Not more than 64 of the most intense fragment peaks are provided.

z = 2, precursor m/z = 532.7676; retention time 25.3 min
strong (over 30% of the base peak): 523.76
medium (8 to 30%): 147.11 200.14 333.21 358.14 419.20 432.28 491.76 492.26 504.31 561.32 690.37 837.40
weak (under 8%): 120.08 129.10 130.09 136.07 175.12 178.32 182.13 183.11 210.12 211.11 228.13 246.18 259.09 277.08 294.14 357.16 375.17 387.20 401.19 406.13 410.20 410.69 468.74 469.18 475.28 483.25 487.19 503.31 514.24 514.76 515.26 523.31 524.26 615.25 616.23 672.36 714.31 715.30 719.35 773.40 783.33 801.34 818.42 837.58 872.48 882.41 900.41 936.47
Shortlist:
  QVM[+15.9949]EEVSVK (confident)
Formula: C44H77N11O17S
Monoisotopic mass: 1063.5220 Da
Precursor error: -1.2 ppm
Explained intensity: 77%
Cleavages seen: 8 of 8
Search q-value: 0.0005
Precursor neutral mass: 1063.521 Da
Residues whose order the peaks leave open: none
Labelled peaks:
* 523.76 = precursor-H2O^2
* 837.40 = y7
* 690.37 = y6
* 358.14 = b3-NH3
* 419.20 = y7^2
* 333.21 = y3
* 147.11 = y1
* 200.14 = a2
* 561.32 = y5
* 432.28 = y4
* 524.26 = precursor-NH3^2
* 387.20 = y7-CH4SO^2
* 773.40 = y7-CH4SO
* 616.23 = b5-NH3
* 487.19 = b4-NH3
* 228.13 = b2
* 672.36 = y6-H2O
* 246.18 = y2
* 129.10 = y1-H2O
* 277.08 = internal M[+15.9949]E
* 801.34 = b7-H2O
* 130.09 = y1-NH3
* 410.20 = y7-H2O^2
* 210.12 = b2-H2O
* 615.25 = b5-H2O
* 936.47 = y8
* 406.13 = internal M[+15.9949]EE
* 211.11 = b2-NH3
* 900.41 = b8-H2O
* 714.31 = b6-H2O
* 468.74 = y8^2
* 410.69 = y7-NH3^2
* 259.09 = internal EE
* 715.30 = b6-NH3
* 375.17 = b3
* 872.48 = y8-CH4SO
* 357.16 = b3-H2O

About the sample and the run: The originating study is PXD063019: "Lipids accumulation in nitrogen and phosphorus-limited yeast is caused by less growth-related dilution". Species in the dataset: Yarrowia lipolytica and Rhodotorula toruloides. Sample conditions: strain: IFO0880; material: cells; method: label-free data-dependent acquisition, Orbitrap Fusion Lumos. Digestion was done with trypsin. Spectra were acquired by HCD fragmentation.